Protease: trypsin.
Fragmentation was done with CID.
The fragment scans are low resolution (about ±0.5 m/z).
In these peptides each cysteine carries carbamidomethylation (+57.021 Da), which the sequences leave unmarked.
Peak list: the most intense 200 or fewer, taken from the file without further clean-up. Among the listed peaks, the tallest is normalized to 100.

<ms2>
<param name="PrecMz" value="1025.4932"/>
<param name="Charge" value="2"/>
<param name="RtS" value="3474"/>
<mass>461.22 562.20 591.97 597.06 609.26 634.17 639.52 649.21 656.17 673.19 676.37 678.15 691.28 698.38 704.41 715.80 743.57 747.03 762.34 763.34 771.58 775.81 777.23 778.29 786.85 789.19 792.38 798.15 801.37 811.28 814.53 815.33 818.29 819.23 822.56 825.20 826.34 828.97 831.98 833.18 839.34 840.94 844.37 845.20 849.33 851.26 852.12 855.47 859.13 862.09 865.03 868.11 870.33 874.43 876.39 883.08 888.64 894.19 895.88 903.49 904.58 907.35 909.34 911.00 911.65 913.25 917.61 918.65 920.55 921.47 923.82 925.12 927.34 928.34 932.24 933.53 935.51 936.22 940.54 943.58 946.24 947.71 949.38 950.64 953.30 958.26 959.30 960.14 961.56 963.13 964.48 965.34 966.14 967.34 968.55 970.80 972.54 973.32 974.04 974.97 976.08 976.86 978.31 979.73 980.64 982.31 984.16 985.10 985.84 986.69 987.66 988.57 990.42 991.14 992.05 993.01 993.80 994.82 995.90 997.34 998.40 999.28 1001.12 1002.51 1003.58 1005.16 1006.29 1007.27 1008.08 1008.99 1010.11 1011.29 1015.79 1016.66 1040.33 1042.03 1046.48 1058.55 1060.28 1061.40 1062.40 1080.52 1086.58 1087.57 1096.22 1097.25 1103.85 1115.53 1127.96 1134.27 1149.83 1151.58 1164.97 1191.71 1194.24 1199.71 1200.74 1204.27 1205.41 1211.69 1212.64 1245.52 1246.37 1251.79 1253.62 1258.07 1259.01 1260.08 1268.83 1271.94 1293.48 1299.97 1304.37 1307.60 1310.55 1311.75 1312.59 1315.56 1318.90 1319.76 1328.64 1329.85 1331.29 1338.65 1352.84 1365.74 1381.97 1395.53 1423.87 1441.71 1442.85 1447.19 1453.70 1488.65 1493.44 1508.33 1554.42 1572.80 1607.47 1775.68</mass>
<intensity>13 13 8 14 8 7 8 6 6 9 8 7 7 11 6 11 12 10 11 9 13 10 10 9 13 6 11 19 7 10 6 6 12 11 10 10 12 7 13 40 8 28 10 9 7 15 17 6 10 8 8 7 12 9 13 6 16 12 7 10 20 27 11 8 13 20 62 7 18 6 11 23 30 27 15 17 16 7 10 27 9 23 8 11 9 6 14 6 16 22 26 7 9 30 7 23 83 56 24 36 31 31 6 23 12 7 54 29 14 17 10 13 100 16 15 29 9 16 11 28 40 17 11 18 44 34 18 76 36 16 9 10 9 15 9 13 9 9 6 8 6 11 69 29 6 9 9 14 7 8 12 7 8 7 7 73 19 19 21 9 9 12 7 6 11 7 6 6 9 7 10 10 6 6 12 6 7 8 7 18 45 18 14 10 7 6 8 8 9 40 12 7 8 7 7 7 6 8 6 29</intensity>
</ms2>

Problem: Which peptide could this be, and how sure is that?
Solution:
1) TDCTMLEINPLAETADKK (99%)

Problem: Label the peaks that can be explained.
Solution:
y4 461.22
y5 562.20
y6 691.28
y7 762.34
y9 972.54
y10 1086.58
y11 1199.71
y12 1328.64
y13 1441.71
y14 1572.80
y16 2+ 917.61
y17 2+ 974.97
b5 609.26
b7 851.26
b8 964.48
b13 1488.65
b16 1775.68
b9-NH3 1061.40
parent-H2O 2+ 1016.66
b8 M+1 965.34
b9-NH3 M+1 1062.40
y10 M+1 1087.57
y11 M+1 1200.74
y13 M+1 1442.85

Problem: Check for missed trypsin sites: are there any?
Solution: The enzyme failed to cut after K17, giving a count of 1.